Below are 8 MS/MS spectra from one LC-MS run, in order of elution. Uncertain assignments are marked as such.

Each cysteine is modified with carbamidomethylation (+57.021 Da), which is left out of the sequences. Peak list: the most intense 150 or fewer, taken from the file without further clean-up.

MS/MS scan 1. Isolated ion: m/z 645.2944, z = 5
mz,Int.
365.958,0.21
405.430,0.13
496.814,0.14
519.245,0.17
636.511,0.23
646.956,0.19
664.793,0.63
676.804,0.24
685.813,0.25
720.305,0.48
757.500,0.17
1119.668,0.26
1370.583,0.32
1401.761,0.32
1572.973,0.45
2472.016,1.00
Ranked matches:
#1 AHEYVSVHGSSSEPDALQPGHTTSNDGSEAR 0.60
#2 another sequence or form 0.40
Peak annotations: 519.245 = y(5), 664.793 = y(13)^2, 676.804 = b(13)-H2O^2, 685.813 = b(13)^2, 720.305 = y(14)-NH3^2, 1370.583 = b(13)

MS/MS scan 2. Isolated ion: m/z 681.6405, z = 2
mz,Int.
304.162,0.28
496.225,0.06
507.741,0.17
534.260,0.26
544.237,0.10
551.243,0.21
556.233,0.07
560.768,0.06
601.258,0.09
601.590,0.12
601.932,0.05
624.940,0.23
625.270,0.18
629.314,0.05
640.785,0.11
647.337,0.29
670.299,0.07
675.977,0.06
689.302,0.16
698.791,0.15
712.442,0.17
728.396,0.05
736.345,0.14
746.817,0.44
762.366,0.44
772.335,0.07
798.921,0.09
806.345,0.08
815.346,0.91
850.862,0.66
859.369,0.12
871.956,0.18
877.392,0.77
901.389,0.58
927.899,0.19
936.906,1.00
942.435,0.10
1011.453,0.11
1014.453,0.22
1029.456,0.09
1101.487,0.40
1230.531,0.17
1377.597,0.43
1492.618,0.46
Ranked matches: no reliable match

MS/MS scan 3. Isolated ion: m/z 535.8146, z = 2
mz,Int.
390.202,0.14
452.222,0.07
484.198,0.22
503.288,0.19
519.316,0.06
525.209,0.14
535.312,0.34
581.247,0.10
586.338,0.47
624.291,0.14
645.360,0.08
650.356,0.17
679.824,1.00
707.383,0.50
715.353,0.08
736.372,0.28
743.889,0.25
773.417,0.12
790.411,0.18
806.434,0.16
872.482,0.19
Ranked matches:
#1 VVVQEVLER 0.85
#2 another sequence or form 0.15
Peak annotations: 645.360 = y(5), 773.417 = y(6), 872.482 = y(7)

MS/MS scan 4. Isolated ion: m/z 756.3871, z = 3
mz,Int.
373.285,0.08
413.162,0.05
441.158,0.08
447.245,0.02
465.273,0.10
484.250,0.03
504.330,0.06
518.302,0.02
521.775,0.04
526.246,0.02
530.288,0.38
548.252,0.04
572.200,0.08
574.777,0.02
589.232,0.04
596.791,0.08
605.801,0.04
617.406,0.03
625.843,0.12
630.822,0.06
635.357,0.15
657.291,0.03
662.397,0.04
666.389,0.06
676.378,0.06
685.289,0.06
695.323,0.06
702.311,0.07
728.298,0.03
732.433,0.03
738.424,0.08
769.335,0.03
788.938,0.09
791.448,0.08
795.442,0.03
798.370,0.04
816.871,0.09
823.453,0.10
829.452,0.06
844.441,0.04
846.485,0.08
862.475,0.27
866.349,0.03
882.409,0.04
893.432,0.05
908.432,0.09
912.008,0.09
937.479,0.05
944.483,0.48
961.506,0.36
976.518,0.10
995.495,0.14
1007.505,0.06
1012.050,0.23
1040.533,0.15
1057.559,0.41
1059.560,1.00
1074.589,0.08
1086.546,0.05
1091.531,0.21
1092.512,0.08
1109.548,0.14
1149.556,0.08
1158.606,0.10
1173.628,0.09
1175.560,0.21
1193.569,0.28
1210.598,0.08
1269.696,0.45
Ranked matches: unidentified

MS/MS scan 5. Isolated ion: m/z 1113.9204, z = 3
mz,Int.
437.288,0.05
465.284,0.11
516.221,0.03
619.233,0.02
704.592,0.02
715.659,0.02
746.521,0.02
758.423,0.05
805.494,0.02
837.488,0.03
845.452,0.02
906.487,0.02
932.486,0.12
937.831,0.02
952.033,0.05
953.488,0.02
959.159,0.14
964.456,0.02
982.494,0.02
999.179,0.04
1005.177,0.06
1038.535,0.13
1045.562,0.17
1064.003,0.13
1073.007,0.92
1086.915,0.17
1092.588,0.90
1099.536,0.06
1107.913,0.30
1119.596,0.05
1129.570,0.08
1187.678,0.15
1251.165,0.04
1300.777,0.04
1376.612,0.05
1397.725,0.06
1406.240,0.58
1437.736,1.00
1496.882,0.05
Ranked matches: none found

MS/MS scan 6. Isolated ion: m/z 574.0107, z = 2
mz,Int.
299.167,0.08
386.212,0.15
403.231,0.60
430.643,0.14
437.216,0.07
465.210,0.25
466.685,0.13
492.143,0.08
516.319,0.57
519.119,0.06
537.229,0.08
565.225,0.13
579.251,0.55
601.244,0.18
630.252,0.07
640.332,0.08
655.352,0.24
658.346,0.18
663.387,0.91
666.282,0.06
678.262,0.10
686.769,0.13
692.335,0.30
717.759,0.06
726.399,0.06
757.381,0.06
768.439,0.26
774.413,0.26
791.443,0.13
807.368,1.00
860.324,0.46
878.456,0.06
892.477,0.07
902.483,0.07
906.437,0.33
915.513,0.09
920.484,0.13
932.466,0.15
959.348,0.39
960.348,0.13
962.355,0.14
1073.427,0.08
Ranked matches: no reliable match

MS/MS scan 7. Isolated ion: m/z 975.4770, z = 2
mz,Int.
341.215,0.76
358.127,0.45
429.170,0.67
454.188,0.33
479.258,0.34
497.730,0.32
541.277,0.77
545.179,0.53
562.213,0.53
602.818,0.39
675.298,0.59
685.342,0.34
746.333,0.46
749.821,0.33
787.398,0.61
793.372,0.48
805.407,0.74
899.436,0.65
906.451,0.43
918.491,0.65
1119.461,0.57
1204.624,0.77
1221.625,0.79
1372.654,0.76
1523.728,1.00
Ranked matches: no peptide assigned

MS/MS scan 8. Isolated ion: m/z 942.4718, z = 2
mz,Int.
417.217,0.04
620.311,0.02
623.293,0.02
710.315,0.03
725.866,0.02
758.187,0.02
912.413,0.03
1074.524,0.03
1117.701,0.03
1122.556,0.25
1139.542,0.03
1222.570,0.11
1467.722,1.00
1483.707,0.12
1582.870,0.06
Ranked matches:
#1 GM[Oxidation]VLPFTPLAMSFDDVK 0.90
Peak annotations: 417.217 = b(4), 912.413 = y(8), 1122.556 = y(10), 1467.722 = y(13)

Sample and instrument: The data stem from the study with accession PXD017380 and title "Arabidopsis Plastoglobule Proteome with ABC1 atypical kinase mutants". Sample species: Arabidopsis thaliana. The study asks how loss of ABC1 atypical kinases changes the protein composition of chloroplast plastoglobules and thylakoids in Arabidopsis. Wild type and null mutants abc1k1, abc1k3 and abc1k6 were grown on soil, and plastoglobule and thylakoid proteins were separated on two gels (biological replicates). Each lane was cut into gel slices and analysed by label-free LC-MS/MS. Sample details: strain: Col-0; time: 2.5 weeks growth; medium: soil, 16 hour photoperiod. Peptides were generated by digestion with trypsin. What were the spectra measured on? Q Exactive.